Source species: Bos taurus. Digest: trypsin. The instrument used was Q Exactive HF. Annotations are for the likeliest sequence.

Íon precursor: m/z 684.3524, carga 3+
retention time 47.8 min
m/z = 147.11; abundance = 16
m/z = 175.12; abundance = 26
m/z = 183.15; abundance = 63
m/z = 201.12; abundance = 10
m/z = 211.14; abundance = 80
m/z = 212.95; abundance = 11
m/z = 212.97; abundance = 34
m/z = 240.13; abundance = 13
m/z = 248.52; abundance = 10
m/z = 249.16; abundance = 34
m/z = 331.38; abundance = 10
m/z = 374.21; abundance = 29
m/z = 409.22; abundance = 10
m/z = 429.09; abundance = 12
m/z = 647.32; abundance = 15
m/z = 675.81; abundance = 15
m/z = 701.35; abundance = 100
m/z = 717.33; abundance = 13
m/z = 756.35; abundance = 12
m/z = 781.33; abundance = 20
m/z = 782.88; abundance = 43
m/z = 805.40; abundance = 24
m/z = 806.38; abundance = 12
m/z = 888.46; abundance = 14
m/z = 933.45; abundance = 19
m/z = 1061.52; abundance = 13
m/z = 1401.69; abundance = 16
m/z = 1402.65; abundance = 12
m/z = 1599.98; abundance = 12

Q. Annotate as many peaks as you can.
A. 175.12 [y1+ +R]; 409.22 [y3+ +AY]; 647.32 [y5+ +TH]; 805.40 [y7+ +GT]; 933.45 [y8+ +Q]; 1061.52 [y9+ +Q]; 1401.69 [y13+]; 701.35 [y13++]; 782.88 [y14++ +Y]; 374.21 [b3+ +LYP]; 249.16 [a2+]; 183.15 [internal PL-CO]; 211.14 [internal PL]; 240.13 [internal PAA]

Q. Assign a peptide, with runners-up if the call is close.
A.
1) LYPLYPAATQQGTTHAYR: 95%

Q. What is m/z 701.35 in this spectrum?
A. The signal at m/z 701.35 is annotated y13++: the last 13 residues (PAATQQGTTHAYR), charge 2+.

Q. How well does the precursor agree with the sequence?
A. m/z calculated: 684.3497. Resulting error: +4.0 ppm.

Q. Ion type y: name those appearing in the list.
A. y1, y3, y5, y7, y8, y9, y13 and y14.